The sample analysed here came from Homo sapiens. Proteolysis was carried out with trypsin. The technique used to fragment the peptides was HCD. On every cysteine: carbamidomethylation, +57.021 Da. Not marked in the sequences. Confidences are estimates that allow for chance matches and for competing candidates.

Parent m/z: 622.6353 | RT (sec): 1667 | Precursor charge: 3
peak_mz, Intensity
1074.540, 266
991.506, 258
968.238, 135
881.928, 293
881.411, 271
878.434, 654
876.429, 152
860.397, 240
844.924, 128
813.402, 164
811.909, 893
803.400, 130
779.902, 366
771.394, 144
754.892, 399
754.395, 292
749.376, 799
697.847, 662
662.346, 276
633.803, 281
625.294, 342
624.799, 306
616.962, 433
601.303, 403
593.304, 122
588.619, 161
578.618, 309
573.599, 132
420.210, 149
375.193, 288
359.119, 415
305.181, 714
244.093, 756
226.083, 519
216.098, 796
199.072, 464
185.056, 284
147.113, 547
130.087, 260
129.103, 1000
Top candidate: NEDLKQM(ox)LESNKDSAK
Chance of being right: 99%
Modified residues: oxidation on M7 | Measured neutral mass: 1864.884 Da | Order not shown by the fragments: Q6-M7, L8-E9, N11-K12, S14-A15
Ion assignments:
* 129.103 = y1-18
* 130.087 = y1-17
* 147.113 = y1
* 216.098 = a2
* 226.083 = b2-18
* 244.093 = b2
* 305.181 = y3
* 359.119 = b3
* 375.193 = y7^2+
* 420.210 = y4
* 601.303 = prec-64^3+
* 616.962 = prec-17^3+
* 624.799 = y11-18^2+
* 625.294 = y11-17^2+
* 633.803 = y11^2+
* 662.346 = y6
* 697.847 = y12^2+
* 749.376 = y7
* 754.395 = y13^2+
* 754.892 = y13^2+ M+1
* 803.400 = y14-17^2+
* 811.909 = y14^2+
* 860.397 = b15^2+
* 876.429 = y15^2+
* 991.506 = y9
* 1074.540 = y10-64